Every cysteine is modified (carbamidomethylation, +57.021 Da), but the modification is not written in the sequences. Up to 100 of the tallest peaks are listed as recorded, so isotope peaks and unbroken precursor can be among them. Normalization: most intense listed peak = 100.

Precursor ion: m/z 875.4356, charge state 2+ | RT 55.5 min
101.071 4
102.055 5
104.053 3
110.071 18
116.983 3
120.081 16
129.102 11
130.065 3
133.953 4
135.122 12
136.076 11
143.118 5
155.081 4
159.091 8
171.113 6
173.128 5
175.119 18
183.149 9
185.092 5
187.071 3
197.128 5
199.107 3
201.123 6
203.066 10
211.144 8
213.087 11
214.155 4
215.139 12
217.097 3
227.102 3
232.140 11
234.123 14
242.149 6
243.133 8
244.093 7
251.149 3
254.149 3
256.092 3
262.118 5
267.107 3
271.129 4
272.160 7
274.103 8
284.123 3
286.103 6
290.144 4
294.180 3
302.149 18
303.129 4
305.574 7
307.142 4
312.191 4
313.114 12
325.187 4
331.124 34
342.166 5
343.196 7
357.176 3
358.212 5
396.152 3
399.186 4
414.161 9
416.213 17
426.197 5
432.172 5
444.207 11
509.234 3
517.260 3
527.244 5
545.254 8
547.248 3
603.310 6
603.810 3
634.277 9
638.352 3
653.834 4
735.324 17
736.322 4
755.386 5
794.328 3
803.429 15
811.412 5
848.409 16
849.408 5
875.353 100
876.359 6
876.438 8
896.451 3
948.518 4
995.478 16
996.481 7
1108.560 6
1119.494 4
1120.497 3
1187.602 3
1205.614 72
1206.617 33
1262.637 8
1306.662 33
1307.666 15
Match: SDAGITPLFLTSQEDR
Confidence: confident
Other possibilities: none close
Modifications: none | Molecular formula: C75H120N20O28 | Monoisotopic mass: 1748.8581 Da | Mass error: -0.8 ppm | Cleavages seen: 13 of 15 | Protein match: Collagen alpha-3(VI) chain (Col6a3, E9PWQ3) | Location: 2531-2546 | Neutral mass: 1748.857 Da | Peptide ends: one end was not made by the enzyme
Annotation: 101.071 Q immonium; 102.055 E immonium; 120.081 F immonium; 143.118 internal GI-CO; 171.113 internal GI; 175.119 y1; 183.149 internal PL-CO; 187.071 internal DA; 197.128 internal IT-H2O; 199.107 internal TP; 203.066 b2; 211.144 internal PL; 215.139 internal IT; 242.149 internal AGI; 244.093 internal DAG; 254.149 internal GIT-H2O; 256.092 b3-H2O; 272.160 internal GIT; 274.103 b3; 290.144 y2; 294.180 internal ITP-H2O; 303.129 a4; 312.191 internal ITP; 313.114 b4-H2O; 331.124 b4; 343.196 internal AGIT; 357.176 internal DAGI; 358.212 internal PLF; 416.213 a5; 426.197 b5-H2O; 444.207 b5; 517.260 a6; 527.244 b6-H2O; 545.254 b6; 547.248 y4; 603.310 y10^2; 603.810 y10^2 isotope; 634.277 y5; 653.834 y11^2; 735.324 y6; 736.322 y6 isotope; 755.386 b8; 848.409 y7; 849.408 y7 isotope; 995.478 y8; 996.481 y8 isotope; 1108.560 y9; 1187.602 y10-H2O; 1205.614 y10; 1206.617 y10 isotope; 1306.662 y11; 1307.666 y11 isotope

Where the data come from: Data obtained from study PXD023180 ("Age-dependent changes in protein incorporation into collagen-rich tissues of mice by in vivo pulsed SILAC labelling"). The sample originates from Mus musculus. The sample: treatment: pulsed SILAC heavy lysine diet. Cleavage enzyme: trypsin. Acquired with HCD fragmentation.